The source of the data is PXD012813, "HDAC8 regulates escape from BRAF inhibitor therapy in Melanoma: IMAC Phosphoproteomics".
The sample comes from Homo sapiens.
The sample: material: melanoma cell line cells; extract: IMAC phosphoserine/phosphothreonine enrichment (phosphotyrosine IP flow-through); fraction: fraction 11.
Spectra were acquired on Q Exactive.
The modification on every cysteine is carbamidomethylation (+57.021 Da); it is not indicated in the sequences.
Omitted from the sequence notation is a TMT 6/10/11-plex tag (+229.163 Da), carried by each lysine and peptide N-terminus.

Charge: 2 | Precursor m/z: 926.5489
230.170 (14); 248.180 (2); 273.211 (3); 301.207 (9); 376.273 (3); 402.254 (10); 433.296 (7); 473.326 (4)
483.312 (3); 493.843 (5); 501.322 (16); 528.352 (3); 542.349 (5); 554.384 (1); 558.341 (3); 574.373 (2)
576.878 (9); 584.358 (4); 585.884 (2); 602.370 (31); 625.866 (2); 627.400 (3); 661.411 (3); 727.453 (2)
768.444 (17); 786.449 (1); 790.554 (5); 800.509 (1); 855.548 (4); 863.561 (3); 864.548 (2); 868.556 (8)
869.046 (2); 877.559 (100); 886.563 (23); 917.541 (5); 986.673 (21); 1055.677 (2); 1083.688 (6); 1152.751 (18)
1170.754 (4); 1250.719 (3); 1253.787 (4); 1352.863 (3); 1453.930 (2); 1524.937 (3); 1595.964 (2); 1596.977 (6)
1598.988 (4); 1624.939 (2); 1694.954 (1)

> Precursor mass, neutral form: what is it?
1851.083 Da, obtained as 2 × (m/z − 1.00728).

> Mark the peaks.
877.559 precursor-H3PO4++
602.370 b4
986.673 y5
1152.751 y7-H3PO4
768.444 b6-H3PO4
501.322 b3
230.170 cleaved tag
402.254 b2
576.878 y7-H3PO4++
301.207 b1
433.296 y2
790.554 y3
917.541 precursor-H2O++
493.843 y5++
584.358 b4-H2O
473.326 a3
1253.787 y8-H3PO4
1250.719 y7
273.211 a1
528.352 y6-H3PO4++
1352.863 y9-H3PO4
627.400 y8-H3PO4++
661.411 b9-H3PO4++
483.312 b3-H2O
376.273 y1
574.373 a4
625.866 y7++
727.453 y10-H3PO4++
554.384 int. PVK

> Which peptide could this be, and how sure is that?
ATVTPS(ph)PVKGK [almost certain, 99%]

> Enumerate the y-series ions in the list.
y1, y2, y3, y5 and y7.

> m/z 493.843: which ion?
m/z 493.843 is due to y5++, that is, the last 5 residues (PVKGK), charge 2+.

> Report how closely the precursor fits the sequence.
We calculate m/z 926.5492, so the error is -0.4 ppm.

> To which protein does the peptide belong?
Nuclear ubiquitous casein and cyclin-dependent kinase substrate 1 (NUCKS1, Q9H1E3), residues 176 to 186.